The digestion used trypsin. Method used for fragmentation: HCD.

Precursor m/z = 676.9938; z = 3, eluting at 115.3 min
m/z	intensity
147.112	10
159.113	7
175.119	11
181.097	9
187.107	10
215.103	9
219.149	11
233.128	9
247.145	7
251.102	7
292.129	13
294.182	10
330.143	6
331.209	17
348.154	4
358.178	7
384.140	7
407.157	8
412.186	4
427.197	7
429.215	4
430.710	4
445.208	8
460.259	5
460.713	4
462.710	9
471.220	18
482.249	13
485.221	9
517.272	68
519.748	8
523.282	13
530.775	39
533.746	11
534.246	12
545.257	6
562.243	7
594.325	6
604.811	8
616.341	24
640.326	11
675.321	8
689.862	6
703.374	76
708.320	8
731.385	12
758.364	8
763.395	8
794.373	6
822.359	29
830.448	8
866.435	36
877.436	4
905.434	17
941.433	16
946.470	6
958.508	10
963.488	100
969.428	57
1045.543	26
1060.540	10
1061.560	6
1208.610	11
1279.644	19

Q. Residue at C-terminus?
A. Arginine, i.e. R.

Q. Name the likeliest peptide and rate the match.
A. FM(ox)LHYNFPPYSVGEVGR (confidence 0.99)

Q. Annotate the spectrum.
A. int. SV-CO (159.113), y1 (175.119), int. SV (187.107), int. YS (251.102), int. PYS-H2O (330.143), y3 (331.209), int. PYS (348.154), int. PPY (358.178), int. PPYS (445.208), y9^2+ (482.249), b7^2+ (485.221), y5 (517.272), y10^2+ (530.775), b8^2+ (533.746), b8^2+ isotope (534.246), b4 (545.257), int. HYNF (562.243), y6 (616.341), y7 (703.374), b5 (708.320), b6-CH4SO (758.364), b6 (822.359), y8 (866.435), b7-CH4SO (905.434), a7 (941.433), y9-NH3 (946.470), y9 (963.488), b7 (969.428), y10 (1060.540)